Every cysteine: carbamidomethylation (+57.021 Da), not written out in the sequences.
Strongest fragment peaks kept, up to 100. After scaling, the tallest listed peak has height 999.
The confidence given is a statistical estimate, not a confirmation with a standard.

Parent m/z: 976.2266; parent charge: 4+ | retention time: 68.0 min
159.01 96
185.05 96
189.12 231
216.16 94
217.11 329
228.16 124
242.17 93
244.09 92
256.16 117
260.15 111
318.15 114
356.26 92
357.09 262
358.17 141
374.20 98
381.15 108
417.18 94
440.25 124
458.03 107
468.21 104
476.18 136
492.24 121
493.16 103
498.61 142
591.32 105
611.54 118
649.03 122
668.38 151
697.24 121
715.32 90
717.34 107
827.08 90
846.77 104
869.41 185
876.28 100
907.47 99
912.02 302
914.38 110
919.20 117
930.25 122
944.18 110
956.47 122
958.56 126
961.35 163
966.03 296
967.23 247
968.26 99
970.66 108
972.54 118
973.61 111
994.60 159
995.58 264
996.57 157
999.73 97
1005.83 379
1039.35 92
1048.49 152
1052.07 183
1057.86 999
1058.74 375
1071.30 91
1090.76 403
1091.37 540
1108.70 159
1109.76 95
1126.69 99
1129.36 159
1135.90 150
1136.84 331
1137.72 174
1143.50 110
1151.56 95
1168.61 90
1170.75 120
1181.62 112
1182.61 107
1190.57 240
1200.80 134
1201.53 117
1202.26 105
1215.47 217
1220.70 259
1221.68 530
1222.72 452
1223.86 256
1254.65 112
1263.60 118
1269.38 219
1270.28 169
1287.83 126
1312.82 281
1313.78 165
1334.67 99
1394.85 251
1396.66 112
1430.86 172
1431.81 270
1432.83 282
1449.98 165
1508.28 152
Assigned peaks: 381.15 is y3 +SFK, 468.21 is y4 +S, 668.38 is y6 +SL, 1181.62 is y10, 649.03 is y11 2+ +D, 827.08 is y14 2+ +QLD, 919.20 is y16 2+ +AI, 1200.80 is y21 2+, 1269.38 is y22 2+ +H, 1312.82 is y23 2+ +S, 1005.83 is y26 3+ +VQY, 1057.86 is y28 3+ +GV, 1090.76 is y29 3+ +V, 217.11 is b2 +SE, 318.15 is b3 +T, 476.18 is b5 +GT, 357.09 is b4-H2O, 715.32 is b7-NH3, 189.12 is a2
Candidates, best first:
  SETGTR(cit)VGVVQYSHEGTFEAIQLDDERIDSLSSFK	low, 60%
  SETGTRVGVVQYSHEGTFEAIQLDDERIDSLSSFK selected as M+1	very low, 30%
From protein: Collagen alpha-2(VI) chain (COL6A2, P12110); Species: Homo sapiens; Neutral mass: 3900.877 Da

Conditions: This sample is of Homo sapiens origin. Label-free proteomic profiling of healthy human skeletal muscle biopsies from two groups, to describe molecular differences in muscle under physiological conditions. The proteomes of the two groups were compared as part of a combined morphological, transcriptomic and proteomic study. Sample conditions: material: skeletal muscle biopsy; clinical group: healthy (no neuromuscular disorder); extract: whole tissue protein lysate, tryptic digest. Digestion: trypsin. Fragment spectra were generated by HCD and measured on Orbitrap Fusion Lumos. Fragment tolerance: 0.5 m/z.